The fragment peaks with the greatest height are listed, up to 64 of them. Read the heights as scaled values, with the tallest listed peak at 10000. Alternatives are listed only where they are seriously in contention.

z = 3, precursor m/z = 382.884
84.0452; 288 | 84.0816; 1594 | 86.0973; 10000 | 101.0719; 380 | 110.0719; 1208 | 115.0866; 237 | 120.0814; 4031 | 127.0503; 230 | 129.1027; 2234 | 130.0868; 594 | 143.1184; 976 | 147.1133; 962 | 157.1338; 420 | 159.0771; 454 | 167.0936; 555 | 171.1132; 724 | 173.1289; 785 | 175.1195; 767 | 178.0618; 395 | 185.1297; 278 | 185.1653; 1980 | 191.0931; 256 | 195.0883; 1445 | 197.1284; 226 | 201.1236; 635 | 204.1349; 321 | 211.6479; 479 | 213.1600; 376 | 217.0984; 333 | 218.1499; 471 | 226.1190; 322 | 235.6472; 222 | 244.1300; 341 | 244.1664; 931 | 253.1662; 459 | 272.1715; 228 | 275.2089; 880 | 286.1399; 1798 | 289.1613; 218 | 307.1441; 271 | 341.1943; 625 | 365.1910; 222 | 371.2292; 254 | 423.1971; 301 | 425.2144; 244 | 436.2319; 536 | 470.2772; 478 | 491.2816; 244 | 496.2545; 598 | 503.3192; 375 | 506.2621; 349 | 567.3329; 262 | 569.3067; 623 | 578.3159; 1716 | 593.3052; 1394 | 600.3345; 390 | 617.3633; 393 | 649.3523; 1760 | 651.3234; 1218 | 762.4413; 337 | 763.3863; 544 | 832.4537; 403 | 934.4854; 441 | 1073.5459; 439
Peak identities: 147.1133 [y1 +K]; 275.2089 [y2 +K]; 491.2816 [y4 +TD]; 578.3159 [y5 +S]; 649.3523 [y6 +A]; 762.4413 [y7 +L]; 934.4854 [y9 +GD]; 213.1600 [b2 +VL]; 129.1027 [y1-H2O]; 130.0868 [y1-NH3]; 185.1653 [a2]; 286.1399 [internal-LGD]; 84.0816 [imm K-NH3]; 86.0973 [imm L/I]
Assignment: VLGDLASTDKK [99%]
Calculated mass: 1145.6292 Da | Intensity explained: 47% | Protein match: Lipoprotein (SRIMR7_16040, A0ABY3Z2C1) | Residues: 58-68 | Measured neutral mass: 1145.630 Da | Residues whose order the peaks leave open: V1-L2, G3-D4, T8-D9

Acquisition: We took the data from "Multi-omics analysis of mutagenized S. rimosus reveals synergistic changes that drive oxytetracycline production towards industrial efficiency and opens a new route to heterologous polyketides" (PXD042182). The material is from Streptomyces rimosus subsp. rimosus. Sample details: material: cells. Proteolysis: trypsin. The mass spectrometer used for acquisition was Q Exactive HF. Note that fragments of known charge are reported as if singly charged.